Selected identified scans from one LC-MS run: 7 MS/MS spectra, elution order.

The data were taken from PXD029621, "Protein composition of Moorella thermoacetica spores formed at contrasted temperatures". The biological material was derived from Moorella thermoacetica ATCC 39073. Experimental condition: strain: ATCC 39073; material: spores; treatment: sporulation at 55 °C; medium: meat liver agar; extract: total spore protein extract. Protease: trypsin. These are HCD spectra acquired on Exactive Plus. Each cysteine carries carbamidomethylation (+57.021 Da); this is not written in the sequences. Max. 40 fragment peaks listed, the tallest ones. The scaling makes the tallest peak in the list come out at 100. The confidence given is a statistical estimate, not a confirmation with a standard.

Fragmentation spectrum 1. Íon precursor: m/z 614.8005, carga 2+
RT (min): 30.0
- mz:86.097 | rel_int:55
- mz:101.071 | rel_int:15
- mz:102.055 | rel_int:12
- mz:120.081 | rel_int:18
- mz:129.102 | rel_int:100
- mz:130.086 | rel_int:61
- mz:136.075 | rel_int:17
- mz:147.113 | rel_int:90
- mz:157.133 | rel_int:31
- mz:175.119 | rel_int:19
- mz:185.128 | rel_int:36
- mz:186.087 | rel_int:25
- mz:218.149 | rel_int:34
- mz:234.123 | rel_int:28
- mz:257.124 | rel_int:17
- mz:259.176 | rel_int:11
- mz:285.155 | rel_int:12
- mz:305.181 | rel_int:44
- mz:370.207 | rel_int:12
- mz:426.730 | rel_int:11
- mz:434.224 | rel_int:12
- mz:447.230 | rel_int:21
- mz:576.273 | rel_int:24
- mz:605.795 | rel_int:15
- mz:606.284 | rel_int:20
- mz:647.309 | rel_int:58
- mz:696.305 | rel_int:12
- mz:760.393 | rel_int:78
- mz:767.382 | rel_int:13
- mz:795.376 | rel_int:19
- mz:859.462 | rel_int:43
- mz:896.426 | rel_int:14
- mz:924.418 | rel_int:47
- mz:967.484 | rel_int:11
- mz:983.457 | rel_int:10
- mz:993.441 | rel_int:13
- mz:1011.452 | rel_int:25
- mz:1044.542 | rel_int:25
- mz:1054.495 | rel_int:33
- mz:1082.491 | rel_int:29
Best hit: NFDRYVESAK
Assignment confidence: 99%
PTMs: none
Molecular formula: C54H81N15O18
What each peak is: 129.102 -> y1-H2O; 147.113 -> y1; 130.086 -> y1-NH3; 924.418 -> b7; 305.181 -> y3; 218.149 -> y2; 1054.495 -> a9; 1082.491 -> b9; 234.123 -> a2; 1011.452 -> b8; 606.284 -> parent-NH3^2; 795.376 -> b6; 120.081 -> F immonium; 136.075 -> Y immonium; 605.795 -> parent-H2O^2; 896.426 -> a7; 993.441 -> b8-H2O; 767.382 -> a6; 102.055 -> E immonium; 696.305 -> b5; 434.224 -> y4; 426.730 -> y7^2; 967.484 -> y8; 983.457 -> a8
Probable second peptide in the scan: LAGQVLAESGQR [z=2] - 175.119 -> y1; 185.128 -> b2; 370.207 -> b4; 447.230 -> y4; 576.273 -> y5; 647.309 -> y6; 760.393 -> y7; 859.462 -> y8; 1044.542 -> y10

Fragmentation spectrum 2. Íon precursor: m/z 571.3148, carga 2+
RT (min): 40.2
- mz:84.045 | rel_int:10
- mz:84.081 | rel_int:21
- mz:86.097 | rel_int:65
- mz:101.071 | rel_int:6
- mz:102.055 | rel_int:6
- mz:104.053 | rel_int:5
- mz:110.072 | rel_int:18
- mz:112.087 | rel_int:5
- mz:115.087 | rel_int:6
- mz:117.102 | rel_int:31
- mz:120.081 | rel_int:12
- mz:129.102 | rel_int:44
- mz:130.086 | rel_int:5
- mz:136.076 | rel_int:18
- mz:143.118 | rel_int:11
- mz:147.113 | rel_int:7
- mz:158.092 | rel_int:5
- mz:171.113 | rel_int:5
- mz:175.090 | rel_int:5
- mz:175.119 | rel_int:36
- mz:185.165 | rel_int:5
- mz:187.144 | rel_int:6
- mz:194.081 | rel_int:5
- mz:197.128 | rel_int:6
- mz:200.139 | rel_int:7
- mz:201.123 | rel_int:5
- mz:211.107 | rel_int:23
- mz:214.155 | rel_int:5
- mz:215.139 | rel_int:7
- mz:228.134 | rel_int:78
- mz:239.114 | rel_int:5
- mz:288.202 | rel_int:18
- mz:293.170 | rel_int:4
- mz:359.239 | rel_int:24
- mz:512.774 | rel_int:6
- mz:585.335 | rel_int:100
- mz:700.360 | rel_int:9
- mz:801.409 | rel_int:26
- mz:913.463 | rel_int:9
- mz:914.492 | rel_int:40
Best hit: VQITDPEALR
Assignment confidence: 99%
PTMs: none
Molecular formula: C49H84N14O17
What each peak is: 585.335 -> y5; 228.134 -> b2; 86.097 -> L/I immonium; 914.492 -> y8; 175.119 -> y1; 801.409 -> y7; 359.239 -> y3; 211.107 -> b2-NH3; 288.202 -> y2; 84.045 -> E-H2O immonium; 700.360 -> y6; 215.139 -> IT internal; 200.139 -> a2; 101.071 -> Q immonium; 102.055 -> E immonium; 187.144 -> IT-CO internal; 197.128 -> IT-H2O internal; 512.774 -> y9-H2O^2; 112.087 -> R-NH3 immonium; 158.092 -> y1-NH3; 293.170 -> y5^2

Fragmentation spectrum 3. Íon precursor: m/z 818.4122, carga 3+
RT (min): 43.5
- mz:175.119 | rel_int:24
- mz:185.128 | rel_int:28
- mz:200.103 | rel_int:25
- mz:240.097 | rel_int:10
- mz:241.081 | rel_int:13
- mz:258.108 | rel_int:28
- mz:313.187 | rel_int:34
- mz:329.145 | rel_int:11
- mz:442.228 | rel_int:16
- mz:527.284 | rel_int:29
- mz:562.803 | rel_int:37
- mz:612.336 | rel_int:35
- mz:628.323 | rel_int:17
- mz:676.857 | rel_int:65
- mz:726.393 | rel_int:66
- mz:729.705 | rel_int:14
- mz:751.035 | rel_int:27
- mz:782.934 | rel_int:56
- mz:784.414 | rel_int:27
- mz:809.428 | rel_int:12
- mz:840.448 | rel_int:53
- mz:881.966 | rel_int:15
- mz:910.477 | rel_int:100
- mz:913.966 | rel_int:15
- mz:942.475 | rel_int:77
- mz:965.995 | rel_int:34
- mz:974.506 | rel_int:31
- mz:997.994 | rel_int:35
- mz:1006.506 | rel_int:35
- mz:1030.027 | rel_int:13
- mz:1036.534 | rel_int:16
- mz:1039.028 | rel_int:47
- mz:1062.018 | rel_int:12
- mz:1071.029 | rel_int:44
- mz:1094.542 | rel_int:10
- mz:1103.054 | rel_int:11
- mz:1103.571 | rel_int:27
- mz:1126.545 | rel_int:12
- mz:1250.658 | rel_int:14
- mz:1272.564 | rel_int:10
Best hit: IAQEQGM(ox)DLVEVAPTARPPVCR
Assignment confidence: 99%
PTMs: oxidation on M7
Molecular formula: C103H173N31O34S2
What each peak is: 910.477 -> y17-CH4SO^2; 942.475 -> y17^2; 726.393 -> y13^2; 676.857 -> y12^2; 782.934 -> y14^2; 840.448 -> y15^2; 1039.028 -> y19-CH4SO^2; 1071.029 -> y19^2; 562.803 -> y10^2; 997.994 -> y18-NH3^2; 1006.506 -> y18^2; 612.336 -> y11^2; 313.187 -> b3; 974.506 -> y18-CH4SO^2; 527.284 -> y9^2; 258.108 -> QE internal; 185.128 -> b2; 200.103 -> AQ internal; 175.119 -> y1; 628.323 -> y5; 442.228 -> b4; 1036.534 -> y9-NH3; 913.966 -> y16^2; 881.966 -> y16-CH4SO^2; 1126.545 -> y20-NH3^2; 1062.018 -> y19-H2O^2; 329.145 -> AQE internal; 240.097 -> QE-H2O internal

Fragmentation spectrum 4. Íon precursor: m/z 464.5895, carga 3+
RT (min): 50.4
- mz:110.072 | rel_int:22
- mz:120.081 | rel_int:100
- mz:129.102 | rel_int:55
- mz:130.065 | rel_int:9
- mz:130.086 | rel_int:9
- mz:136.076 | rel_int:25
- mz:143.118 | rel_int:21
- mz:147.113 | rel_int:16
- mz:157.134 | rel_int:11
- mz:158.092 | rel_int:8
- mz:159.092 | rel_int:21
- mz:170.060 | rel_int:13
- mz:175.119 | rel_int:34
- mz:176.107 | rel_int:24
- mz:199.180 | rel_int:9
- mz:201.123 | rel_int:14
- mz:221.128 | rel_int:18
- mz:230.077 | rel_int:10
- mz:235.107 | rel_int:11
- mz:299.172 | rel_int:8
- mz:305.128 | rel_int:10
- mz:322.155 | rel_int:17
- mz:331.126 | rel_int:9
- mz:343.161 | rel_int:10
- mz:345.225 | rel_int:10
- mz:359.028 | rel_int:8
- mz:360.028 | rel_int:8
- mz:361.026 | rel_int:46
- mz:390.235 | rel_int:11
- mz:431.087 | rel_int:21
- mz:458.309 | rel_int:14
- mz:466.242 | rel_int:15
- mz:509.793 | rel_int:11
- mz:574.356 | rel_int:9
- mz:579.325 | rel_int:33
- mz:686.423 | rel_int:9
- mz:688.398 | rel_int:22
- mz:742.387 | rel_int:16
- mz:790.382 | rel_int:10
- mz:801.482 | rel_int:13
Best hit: FTNDLINAIKDK
Assignment confidence: 90%
PTMs: none
Molecular formula: C62H102N16O20
What each peak is: 120.081 -> F immonium; 129.102 -> y1-H2O; 688.398 -> y6; 221.128 -> a2; 147.113 -> y1; 801.482 -> y7; 390.235 -> y3; 343.161 -> NDL internal; 331.126 -> TND internal; 130.086 -> y1-NH3; 574.356 -> y5; 299.172 -> INA internal

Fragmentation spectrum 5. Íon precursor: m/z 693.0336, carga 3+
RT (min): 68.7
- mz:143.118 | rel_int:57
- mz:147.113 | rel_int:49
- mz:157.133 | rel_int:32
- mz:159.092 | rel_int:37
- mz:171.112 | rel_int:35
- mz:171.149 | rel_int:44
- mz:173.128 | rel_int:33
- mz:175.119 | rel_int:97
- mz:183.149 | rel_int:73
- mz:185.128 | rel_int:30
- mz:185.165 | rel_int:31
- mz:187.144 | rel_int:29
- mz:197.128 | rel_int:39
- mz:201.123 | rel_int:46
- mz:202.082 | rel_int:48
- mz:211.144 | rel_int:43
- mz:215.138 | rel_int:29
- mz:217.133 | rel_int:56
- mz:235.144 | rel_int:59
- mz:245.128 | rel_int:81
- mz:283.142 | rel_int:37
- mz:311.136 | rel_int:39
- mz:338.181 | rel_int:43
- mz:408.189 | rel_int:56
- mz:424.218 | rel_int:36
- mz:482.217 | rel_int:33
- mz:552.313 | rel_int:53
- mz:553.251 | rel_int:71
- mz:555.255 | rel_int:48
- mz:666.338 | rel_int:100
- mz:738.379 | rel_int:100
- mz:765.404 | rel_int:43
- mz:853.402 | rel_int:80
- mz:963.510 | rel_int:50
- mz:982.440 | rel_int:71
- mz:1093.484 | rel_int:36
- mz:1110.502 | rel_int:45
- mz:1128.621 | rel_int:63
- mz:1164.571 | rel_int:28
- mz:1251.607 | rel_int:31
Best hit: EAGALAVTLSGSGPTVIAFCR
Assignment confidence: 90%
PTMs: only the fixed ones
Molecular formula: C90H149N25O29S
What each peak is: 666.338 -> y5; 175.119 -> y1; 553.251 -> y4; 963.510 -> y8; 202.082 -> GSG internal; 765.404 -> y6; 311.136 -> b4-H2O; 424.218 -> b5-H2O; 482.217 -> y3; 1251.607 -> y12; 1164.571 -> y11

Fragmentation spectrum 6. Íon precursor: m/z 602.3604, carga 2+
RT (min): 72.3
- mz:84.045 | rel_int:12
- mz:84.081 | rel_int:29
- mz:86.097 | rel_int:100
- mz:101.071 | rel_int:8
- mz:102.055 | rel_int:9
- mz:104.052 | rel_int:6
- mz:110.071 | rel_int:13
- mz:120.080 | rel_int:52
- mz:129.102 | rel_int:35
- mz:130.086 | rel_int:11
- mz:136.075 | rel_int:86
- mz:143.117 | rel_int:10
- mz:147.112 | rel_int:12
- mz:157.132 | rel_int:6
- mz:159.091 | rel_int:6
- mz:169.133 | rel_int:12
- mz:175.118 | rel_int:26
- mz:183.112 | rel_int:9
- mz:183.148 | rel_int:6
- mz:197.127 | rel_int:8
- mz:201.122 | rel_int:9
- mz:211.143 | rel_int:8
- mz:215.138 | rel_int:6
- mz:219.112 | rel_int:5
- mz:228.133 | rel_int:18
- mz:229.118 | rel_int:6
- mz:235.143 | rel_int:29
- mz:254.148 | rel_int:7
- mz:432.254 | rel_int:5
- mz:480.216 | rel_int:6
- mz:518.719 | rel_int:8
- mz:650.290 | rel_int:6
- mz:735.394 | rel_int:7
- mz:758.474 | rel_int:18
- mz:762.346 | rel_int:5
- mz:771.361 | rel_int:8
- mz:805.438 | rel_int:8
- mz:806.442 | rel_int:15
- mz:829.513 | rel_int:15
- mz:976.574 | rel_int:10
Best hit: GAVFAGIQSLLK
Assignment confidence: 90%
PTMs: none
Molecular formula: C56H94N14O15
What each peak is: 86.097 -> L/I immonium; 120.080 -> F immonium; 129.102 -> y1-H2O; 84.081 -> K-NH3 immonium; 228.133 -> b3; 758.474 -> y7; 829.513 -> y8; 147.112 -> y1; 84.045 -> Q-NH3 immonium; 130.086 -> y1-NH3; 976.574 -> y9; 101.071 -> a2

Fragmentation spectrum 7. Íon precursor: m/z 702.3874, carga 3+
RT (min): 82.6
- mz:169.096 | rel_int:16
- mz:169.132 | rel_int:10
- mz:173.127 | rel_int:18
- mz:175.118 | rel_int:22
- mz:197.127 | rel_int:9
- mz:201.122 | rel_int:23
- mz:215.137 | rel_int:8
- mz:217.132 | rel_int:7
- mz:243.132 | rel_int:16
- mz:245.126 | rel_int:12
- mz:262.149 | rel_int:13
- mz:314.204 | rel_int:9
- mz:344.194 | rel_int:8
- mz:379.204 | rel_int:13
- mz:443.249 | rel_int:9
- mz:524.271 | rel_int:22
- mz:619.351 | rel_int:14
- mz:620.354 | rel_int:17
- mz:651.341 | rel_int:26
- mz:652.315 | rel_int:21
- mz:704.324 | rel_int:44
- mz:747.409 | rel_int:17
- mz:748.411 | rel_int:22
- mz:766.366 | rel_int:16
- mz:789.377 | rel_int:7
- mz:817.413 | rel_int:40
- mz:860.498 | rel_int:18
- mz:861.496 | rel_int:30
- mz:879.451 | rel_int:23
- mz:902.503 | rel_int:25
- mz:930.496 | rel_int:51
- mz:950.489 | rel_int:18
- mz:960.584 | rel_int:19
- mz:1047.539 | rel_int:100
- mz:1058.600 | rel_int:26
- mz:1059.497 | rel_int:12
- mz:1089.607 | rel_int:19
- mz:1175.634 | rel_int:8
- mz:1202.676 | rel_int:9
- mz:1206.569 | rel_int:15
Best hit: FRGDLDLLKPALDFLESR
Assignment confidence: 99%
PTMs: none
Molecular formula: C96H153N25O28
What each peak is: 1047.539 -> y9; 930.496 -> b8; 704.324 -> b6; 817.413 -> b7; 1058.600 -> b9; 651.341 -> y5; 902.503 -> a8; 879.451 -> y7; 175.118 -> y1; 524.271 -> y9^2; 950.489 -> y8; 243.132 -> LE internal; 766.366 -> y6; 169.096 -> PA internal; 262.149 -> y2; 245.126 -> y2-NH3; 1175.634 -> y10; 215.137 -> LE-CO internal
Probable second peptide in the scan: SLLEVLQSPLFR [z=2] - 201.122 -> b2; 314.204 -> b3; 443.249 -> b4; 619.351 -> y5; 747.409 -> y6